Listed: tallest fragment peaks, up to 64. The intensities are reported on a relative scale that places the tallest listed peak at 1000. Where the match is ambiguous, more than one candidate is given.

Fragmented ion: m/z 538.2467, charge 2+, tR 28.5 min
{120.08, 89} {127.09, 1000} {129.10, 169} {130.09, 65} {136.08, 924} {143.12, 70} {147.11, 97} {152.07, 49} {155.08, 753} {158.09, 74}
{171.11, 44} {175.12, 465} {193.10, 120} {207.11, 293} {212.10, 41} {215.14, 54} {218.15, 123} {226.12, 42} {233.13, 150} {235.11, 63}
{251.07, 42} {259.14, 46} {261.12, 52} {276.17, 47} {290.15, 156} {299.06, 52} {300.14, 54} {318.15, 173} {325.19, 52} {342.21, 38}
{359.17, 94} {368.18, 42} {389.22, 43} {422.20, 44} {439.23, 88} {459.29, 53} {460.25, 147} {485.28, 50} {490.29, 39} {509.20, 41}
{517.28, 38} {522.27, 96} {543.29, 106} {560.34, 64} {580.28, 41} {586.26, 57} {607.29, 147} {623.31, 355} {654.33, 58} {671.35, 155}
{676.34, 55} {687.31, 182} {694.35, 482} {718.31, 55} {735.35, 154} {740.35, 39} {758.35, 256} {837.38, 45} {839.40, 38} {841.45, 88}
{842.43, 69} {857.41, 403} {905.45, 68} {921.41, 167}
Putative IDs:
  GPYATM(ox)YTR	99%
Calculated mass: 1074.4804 Da; Matched intensity: 70%; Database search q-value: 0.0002; Organism: Salpingoeca rosetta; Precursor neutral mass: 1074.479 Da; Order taken from the database: G1-P2
Ions assigned:
mz,ion
127.09,a2
136.08,Y immonium
155.08,b2
158.09,y1-NH3
175.12,y1
207.11,internal YA-CO
233.13,internal PY-CO
235.11,internal YA
259.14,y2-NH3
261.12,internal PY
276.17,y2
290.15,a3
300.14,b3-H2O
318.15,b3
422.20,y3-NH3
439.23,y3
522.27,y4-CH4SO
586.26,y4
623.31,y5-CH4SO
687.31,y5
694.35,y6-CH4SO
740.35,y6-H2O
758.35,y6
837.38,b8-CH4SO
857.41,y7-CH4SO
921.41,y7

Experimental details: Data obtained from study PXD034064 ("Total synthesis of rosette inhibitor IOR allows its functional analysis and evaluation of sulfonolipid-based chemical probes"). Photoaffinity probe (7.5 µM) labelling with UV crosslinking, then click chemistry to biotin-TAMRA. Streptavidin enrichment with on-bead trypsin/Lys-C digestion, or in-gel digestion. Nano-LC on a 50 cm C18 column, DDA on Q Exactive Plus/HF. Protein digestion was performed with trypsin.